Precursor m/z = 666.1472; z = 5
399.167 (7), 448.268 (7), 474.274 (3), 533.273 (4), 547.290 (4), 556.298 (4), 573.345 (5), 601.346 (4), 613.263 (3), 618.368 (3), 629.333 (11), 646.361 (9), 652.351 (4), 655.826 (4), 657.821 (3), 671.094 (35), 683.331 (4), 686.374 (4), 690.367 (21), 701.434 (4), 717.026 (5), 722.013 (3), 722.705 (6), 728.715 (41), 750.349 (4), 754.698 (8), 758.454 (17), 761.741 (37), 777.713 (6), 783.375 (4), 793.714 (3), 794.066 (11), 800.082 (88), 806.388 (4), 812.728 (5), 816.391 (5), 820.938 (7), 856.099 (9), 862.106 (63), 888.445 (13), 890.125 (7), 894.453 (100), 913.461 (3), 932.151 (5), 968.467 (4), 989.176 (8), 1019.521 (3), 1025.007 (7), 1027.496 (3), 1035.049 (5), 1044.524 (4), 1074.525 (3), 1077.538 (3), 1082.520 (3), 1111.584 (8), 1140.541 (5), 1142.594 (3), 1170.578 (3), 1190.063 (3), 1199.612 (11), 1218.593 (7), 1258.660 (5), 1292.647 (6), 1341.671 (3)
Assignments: 474.274 is y4, 573.345 is y5 +V, 701.434 is y6 +K, 758.454 is y7 +G, 448.268 is y8^2+ +H, 1111.584 is y10 +SE, 556.298 is y10^2+, 1258.660 is y11 +F, 686.374 is y12^2+ +L, 652.351 is y17^3+, 1035.049 is y18^2+ +N, 690.367 is y18^3+, 728.715 is y19^3+ +D, 761.741 is y20^3+ +V, 1199.612 is y21^2+ +D, 800.082 is y21^3+, 1292.647 is y22^2+ +W, 862.106 is y22^3+, 894.453 is y23^3+ +P, 932.151 is y24^3+ +L, 989.176 is y26^3+ +GN, 533.273 is b5, 646.361 is b6 +L, 1044.524 is b9 +PWD, 547.290 is y10-18^2+, 629.333 is b6-17, 1027.496 is b9-17, 399.167 is internal-PWD, 613.263 is internal-PWDVD
Proposed sequence: VYVGNLPWDVDNGRLEQLFSEHGKVVEAR, 0.99
Modified residues: none
Precursor error: +4.6 ppm
Intensity explained: 71%
Neutral mass: 3325.700 Da

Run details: Source organism: Arabidopsis thaliana. The sample: strain: Col-0; time: 2.5 weeks growth; medium: soil, 16 hour photoperiod. Protease for the digest: trypsin. Instrument: Q Exactive.